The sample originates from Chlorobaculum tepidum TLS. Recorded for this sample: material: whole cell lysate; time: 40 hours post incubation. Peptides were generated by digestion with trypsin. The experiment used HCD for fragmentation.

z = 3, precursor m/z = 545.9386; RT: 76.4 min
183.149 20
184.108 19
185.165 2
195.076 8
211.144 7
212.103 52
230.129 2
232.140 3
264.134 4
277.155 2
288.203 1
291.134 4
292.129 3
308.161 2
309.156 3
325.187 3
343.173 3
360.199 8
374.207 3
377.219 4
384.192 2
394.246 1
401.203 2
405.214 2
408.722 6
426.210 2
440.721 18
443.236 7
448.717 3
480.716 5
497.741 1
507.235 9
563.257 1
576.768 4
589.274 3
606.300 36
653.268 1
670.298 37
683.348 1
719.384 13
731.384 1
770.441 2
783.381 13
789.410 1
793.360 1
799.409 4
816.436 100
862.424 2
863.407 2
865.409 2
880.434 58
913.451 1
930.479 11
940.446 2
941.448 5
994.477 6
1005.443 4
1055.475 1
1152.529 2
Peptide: IVDGVPDAGEHEELR - good, 90%
Mods: none
Error: +2.4 ppm
Matched intensity: 3%
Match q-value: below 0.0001
From protein: 8-oxo-dGTP diphosphatase (CT0687, Q8KEK1)
Species: Chlorobaculum tepidum
Measured neutral mass: 1634.794 Da
Order not fixed by the main ion series: I1-V5, A8-E10, H11-E13, L14-R15
Fragment assignments: {"288.203": "y2", "683.348": "y5", "940.446": "y8", "1055.475": "y9", "1152.529": "y10", "576.768": "y10²⁺", "185.165": "a2"}